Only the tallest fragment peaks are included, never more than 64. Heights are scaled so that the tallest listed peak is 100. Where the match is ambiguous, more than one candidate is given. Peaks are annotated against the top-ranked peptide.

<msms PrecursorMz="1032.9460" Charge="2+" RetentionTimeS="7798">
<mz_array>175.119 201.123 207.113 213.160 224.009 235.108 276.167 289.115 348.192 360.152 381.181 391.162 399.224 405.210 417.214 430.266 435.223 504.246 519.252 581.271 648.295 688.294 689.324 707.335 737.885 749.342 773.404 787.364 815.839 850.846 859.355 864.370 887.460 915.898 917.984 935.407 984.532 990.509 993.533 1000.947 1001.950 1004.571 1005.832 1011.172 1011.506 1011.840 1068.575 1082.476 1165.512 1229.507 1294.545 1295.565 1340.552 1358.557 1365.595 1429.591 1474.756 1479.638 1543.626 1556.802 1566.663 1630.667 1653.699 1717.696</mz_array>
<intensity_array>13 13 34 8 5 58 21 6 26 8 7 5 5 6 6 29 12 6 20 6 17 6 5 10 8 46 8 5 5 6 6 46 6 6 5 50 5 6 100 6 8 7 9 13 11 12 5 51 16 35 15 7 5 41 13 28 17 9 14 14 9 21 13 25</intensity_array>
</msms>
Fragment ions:
* 175.119 = y1
* 276.167 = y2
* 405.210 = y3
* 519.252 = y4
* 648.295 = y5
* 749.342 = y6
* 864.370 = y7
* 935.407 = y8
* 1082.476 = y9
* 1229.507 = y10
* 1358.557 = y11
* 1429.591 = y12
* 1543.626 = y13
* 1630.667 = y14
* 815.839 = y14++
* 1717.696 = y15
* 859.355 = y15++
* 915.898 = y16++
* 235.108 = b2
* 348.192 = b3
* 435.223 = b4
* 707.335 = b7
* 1165.512 = y10-CH4SO
* 1340.552 = y11-H2O
* 1365.595 = y12-CH4SO
* 1479.638 = y13-CH4SO
* 1566.663 = y14-CH4SO
* 1653.699 = y15-CH4SO
* 850.846 = y15-NH3++
* 417.214 = b4-H2O
* 504.246 = b5-H2O
* 689.324 = b7-H2O
* 207.113 = a2
* 1000.947 = p-CH4SO++
* 201.123 = internal-IS
* 289.115 = internal-SSN
* 360.152 = internal-SSNA
Best match: SFISSNAEM[Oxidation]FADTENETR
Match confidence: very high, 99%
PTMs: oxidation on M9; Molecular formula: C85H129N23O35S; Monoisotopic mass: 2063.8742 Da; Explained intensity: 68%; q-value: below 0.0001; Measured neutral mass: 2063.877 Da

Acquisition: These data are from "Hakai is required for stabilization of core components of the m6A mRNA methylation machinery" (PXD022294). Derived from Drosophila melanogaster. Digestion was done with trypsin. Acquisition: HCD on Q Exactive Plus.